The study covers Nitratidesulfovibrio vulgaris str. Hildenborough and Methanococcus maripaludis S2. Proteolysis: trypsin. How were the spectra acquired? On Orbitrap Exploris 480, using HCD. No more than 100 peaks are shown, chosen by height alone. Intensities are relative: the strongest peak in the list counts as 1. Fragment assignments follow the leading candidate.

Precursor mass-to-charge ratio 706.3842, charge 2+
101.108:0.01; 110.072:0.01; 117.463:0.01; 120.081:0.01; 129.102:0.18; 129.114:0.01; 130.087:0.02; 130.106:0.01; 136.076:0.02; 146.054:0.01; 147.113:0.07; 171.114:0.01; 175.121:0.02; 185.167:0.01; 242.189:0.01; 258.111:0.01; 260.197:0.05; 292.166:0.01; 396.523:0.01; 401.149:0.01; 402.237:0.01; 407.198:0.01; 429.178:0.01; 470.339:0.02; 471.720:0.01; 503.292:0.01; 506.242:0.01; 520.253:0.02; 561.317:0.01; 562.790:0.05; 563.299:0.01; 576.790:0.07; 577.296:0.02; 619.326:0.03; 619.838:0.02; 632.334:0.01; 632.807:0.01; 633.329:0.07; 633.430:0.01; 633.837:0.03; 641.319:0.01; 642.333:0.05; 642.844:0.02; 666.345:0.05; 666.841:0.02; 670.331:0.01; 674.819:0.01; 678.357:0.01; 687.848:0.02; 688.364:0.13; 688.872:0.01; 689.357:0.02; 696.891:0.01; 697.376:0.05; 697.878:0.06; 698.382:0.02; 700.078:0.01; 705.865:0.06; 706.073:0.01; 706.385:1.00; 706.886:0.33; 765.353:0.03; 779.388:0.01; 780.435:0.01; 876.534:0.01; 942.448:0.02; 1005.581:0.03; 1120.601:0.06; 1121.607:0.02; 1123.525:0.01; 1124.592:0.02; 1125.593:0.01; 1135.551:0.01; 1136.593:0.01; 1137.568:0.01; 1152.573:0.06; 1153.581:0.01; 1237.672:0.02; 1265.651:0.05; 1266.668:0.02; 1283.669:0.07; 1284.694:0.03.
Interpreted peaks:
* 147.113 = y1+
* 260.197 = y2+
* 470.339 = y4+
* 876.534 = y7+
* 1005.581 = y8+
* 503.292 = y8++
* 1120.601 = y9+
* 1283.669 = y10+
* 642.333 = y10++
* 292.166 = b2+
* 407.198 = b3+
* 942.448 = b7+
* 471.720 = b7++
* 520.253 = b8++
* 1152.573 = b9+
* 576.790 = b9++
* 1265.651 = b10+
* 633.329 = b10++
* 129.102 = y1-H2O+
* 130.087 = y1-NH3+
* 242.189 = y2-H2O+
* 1135.551 = b9-NH3+
* 101.108 = a1+
* 697.376 = precursor-H2O++
* 697.878 = precursor-NH3++
* 706.385 = precursor++
* 129.114 = imm(R)
* 136.076 = imm(Y)
* 130.106 = y1-H2O+ M+1
* 577.296 = b9++ M+1
* 633.837 = b10++ M+1
* 698.382 = precursor-NH3++ M+1
* 706.886 = precursor++ M+1
* 1121.607 = y9+ M+1
* 1153.581 = b9+ M+1
Leading candidate: KYDESRYPILK
Confidence: secure
Modifications: none
Formula: C65H102N16O19
Explained intensity: 75%
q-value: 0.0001
From protein: Replication protein A (rpa, Q6LYF9)
Location: 161-171
Protein's organism: Methanococcus maripaludis
Residues the ladder does not order: S5-Y7